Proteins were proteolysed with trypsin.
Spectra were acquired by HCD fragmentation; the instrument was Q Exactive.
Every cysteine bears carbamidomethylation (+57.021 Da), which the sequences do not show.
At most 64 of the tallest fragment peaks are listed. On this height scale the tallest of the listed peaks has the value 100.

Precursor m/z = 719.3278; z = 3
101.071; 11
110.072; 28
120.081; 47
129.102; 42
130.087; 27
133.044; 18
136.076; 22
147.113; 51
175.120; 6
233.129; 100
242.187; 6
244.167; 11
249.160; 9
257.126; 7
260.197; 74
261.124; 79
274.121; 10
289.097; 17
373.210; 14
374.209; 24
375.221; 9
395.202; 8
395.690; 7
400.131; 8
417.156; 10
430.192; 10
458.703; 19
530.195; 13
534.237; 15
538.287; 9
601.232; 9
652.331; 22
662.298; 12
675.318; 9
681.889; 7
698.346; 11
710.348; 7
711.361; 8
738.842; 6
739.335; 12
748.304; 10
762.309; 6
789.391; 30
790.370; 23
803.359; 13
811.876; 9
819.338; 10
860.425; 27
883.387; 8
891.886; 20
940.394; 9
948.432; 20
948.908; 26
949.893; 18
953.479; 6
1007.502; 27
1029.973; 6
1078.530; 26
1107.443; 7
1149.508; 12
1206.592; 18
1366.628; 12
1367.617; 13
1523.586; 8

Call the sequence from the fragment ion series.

The precursor's neutral mass is 2154.962 Da, given m/z 719.3278 and charge 3+.

y ladder from the C-terminus, baseline water + proton = 19.018:
y1 147.113: +128.095 = K
y2 260.197: +113.084 = L/I
y3 375.221: +115.024 = D
y4 538.287: +163.066 = Y
y5 652.331: +114.044 = N
y6 789.391: +137.060 = H
y7 860.425: +71.034 = A
y8 1007.502: +147.077 = F
y9 1078.530: +71.028 = A
y 1206.592: +128.062 = a gap (could be Q, or A + G, in either order)
y 1366.628: +160.036 = C(+57.02)
MH+ exceeds the last y ion by 789.34, corresponding to a gap that this step does not resolve

b-ion series, N-terminus onward, starting at 1.007 (a proton):
b2 261.124: +260.117 = a gap (could be L/I + M(+15.99), or P + Y, in either order)
b3 374.209: +113.085 = L/I
b4 534.237: +160.028 = C(+57.02)
b5 662.298: +128.061 = Q
b6 790.370: +128.072 = Q

These steps get as far as [260.117]LCQQC[128.062]AFAHNYDLK, leaving the gaps open. Each L may be isoleucine.

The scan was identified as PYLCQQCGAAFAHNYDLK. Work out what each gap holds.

PY accounts for the 260.117 gap (calc. 260.116).
GA accounts for the 128.062 gap (calc. 128.059).
Total: 2154.962 Da calculated, 2154.962 Da from the precursor.

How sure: very high
Ions assigned: a2 = 233.129, b2 = 261.124, y2 = 260.197, y1 = 147.113, immonium F = 120.081, y1-18 = 129.102, y6 = 789.391, immonium H = 110.072, y7 = 860.425, y1-17 = 130.087, y8 = 1007.502, y9 = 1078.530, b16^2 = 948.908, b3 = 374.209, b6 = 790.370, immonium Y = 136.076, y5 = 652.331, y16^2 = 948.432, y15^2 = 891.886, y11 = 1206.592, immonium C(cam) = 133.044, int. CQ = 289.097, b4 = 534.237, y14-17^2 = 803.359, y12 = 1366.628, b5 = 662.298, y13-17^2 = 739.335, immonium Q = 101.071, int. CQQ = 417.156, int. LC = 274.121, y14^2 = 811.876, y4 = 538.287, b16-17^2 = 940.394, y3 = 375.221, y6^2 = 395.202, y15-17^2 = 883.387, int. QQ = 257.126, y13-18^2 = 738.842, y17^2 = 1029.973, y2-18 = 242.187